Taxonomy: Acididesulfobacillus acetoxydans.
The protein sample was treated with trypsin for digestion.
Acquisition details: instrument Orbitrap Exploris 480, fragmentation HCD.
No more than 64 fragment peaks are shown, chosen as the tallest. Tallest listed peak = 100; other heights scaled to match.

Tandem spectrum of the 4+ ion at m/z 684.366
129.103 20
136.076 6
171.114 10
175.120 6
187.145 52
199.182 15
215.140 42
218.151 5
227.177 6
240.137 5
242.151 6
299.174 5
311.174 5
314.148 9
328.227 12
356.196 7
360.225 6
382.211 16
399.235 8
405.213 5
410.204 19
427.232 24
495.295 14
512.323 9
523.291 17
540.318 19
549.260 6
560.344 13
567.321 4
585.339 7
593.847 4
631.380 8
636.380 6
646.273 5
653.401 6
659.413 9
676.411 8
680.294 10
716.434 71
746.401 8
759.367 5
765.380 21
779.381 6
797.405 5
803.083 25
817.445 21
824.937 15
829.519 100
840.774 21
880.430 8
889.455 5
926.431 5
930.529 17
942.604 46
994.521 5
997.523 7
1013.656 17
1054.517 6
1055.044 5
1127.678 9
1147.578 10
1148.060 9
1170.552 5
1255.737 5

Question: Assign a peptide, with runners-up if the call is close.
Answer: TLILGEDSKEPYSDQKLADLLTER, 99%

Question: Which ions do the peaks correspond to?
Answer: a2 187.145, b2 215.140, y21 3+ 803.083, y22 3+ 840.774, y7 817.445, y20 3+ 765.380, y8 930.529, y14 2+ 824.937, b3 328.227, y20 2+ 1147.578, y6 746.401, y5 631.380, y10-NH3 2+ 585.339, y1 175.120, imm Y 136.076, y3 405.213, y15 2+ 889.455, y10 2+ 593.847
Looks chimeric with: LGANAILGVSLAAAK [z=2] - b2 171.114, y2 218.151, b3 242.151, b4 356.196, y4 360.225, b5 427.232, b6 540.318, y6 560.344, b7 653.401, y7 659.413, y8 716.434, y9 829.519, y10 942.604, y12 1127.678, y14 1255.737